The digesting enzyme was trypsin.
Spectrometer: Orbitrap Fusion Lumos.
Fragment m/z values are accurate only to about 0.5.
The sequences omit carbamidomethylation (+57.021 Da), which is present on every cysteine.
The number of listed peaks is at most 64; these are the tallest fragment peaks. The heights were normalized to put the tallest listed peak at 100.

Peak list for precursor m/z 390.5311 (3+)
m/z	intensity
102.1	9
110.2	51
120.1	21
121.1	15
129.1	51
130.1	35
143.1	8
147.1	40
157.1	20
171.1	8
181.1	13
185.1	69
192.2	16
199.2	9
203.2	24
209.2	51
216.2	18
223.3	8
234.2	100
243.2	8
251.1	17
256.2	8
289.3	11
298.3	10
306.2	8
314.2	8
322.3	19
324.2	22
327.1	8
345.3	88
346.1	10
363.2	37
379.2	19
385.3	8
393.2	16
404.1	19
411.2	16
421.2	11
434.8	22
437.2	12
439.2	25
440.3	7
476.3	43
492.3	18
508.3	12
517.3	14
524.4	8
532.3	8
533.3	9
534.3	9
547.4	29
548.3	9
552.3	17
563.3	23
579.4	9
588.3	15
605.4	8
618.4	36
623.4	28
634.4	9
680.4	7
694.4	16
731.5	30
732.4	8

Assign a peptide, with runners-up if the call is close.
DDAHLAALESK 99%

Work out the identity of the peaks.
147.1: y1 | 234.2: y2 | 363.2: y3 | 476.3: y4 | 547.4: y5 | 618.4: y6 | 731.5: y7 | 434.8: y8++ | 314.2: y9+++ | 439.2: b4 | 552.3: b5 | 623.4: b6 | 694.4: b7 | 129.1: y1-H2O | 216.2: y2-H2O | 345.3: y3-H2O | 421.2: b4-H2O | 605.4: b6-H2O | 203.2: a2 | 110.2: immonium H | 440.3: b4 13C | 548.3: y5 13C | 732.4: y7 13C

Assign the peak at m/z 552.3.
The peak at m/z 552.3 comes from b5, that is, the first 5 residues (DDAHL), charge 1+.

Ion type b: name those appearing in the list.
b4, b5, b6 and b7.